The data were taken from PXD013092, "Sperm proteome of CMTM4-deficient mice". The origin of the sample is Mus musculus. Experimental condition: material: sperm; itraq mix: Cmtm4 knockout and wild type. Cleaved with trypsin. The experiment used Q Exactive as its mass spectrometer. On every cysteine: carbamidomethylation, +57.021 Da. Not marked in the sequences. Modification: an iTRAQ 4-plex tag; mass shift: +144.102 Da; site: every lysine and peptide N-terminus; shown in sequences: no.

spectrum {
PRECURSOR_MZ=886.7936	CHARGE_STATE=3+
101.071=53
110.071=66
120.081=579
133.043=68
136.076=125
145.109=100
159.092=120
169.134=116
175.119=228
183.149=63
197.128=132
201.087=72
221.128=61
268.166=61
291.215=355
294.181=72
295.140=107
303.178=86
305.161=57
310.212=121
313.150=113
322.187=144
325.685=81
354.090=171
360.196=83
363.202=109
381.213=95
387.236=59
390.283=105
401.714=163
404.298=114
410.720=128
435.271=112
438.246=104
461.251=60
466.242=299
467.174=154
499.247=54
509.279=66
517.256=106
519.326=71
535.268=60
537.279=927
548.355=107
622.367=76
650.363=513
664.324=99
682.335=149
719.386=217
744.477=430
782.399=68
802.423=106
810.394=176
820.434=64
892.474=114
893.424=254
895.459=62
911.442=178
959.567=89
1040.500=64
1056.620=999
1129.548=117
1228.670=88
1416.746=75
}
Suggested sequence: SAYALCTFALSTGDPSQPVLLFR
Probability correct: 99%
Modified residues: only the fixed ones; Molecular formula: C118[13C]3H188N29[15N]O35S; Monoisotopic mass: 2657.3645 Da; Intensity explained: 67%; Bond coverage: 16 of 22; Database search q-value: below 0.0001; Protein's organism: Mus musculus; Order taken from the database: S1-A2, F8-A9, S11-T12, G13-D14, S16-Q17, P18-V19
Identified fragments: 101.071 is Q immonium, 120.081 is F immonium, 133.043 is C(cam) immonium, 136.076 is Y immonium, 145.109 is cleaved tag, 169.134 is internal PV-CO, 175.119 is y1, 197.128 is internal PV, 295.140 is internal PSQ-H2O, 303.178 is b2, 305.161 is y2-NH3, 310.212 is internal PVL, 313.150 is internal PSQ, 322.187 is y2, 435.271 is y3, 438.246 is a3, 466.242 is b3, 537.279 is b4, 548.355 is y4, 622.367 is a5, 650.363 is b5, 744.477 is y6, 782.399 is a6, 810.394 is b6, 893.424 is b7-H2O, 911.442 is b7, 959.567 is y8, 1040.500 is b8-H2O, 1056.620 is y9, 1129.548 is b9, 1228.670 is y11, 1416.746 is y13